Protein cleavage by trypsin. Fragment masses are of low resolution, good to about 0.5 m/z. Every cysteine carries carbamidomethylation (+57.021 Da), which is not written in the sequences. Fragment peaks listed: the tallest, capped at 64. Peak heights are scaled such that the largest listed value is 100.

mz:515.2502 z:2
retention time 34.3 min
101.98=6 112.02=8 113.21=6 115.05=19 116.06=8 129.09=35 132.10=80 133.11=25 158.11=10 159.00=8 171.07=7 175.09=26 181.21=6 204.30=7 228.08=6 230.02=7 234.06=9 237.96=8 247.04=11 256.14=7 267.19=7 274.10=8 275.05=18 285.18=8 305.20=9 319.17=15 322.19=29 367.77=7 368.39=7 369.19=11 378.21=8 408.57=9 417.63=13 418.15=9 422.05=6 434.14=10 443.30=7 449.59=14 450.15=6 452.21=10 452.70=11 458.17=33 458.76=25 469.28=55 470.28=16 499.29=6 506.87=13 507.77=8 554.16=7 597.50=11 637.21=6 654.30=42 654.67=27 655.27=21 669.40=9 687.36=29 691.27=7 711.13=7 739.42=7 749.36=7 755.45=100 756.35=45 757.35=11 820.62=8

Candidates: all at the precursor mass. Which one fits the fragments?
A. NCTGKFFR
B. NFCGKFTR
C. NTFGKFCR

(A)

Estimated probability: 0.99
Peak identities: 158.11 y1-17; 175.09 y1; 247.04 a2; 275.05 b2; 305.20 y2-17; 322.19 y2; 378.21 y6^2; 452.21 y3-17; 458.17 y7^2; 469.28 y3; 470.28 y3+i; 597.50 y4; 654.30 y5; 691.27 b6-17; 755.45 y6; 756.35 y6+i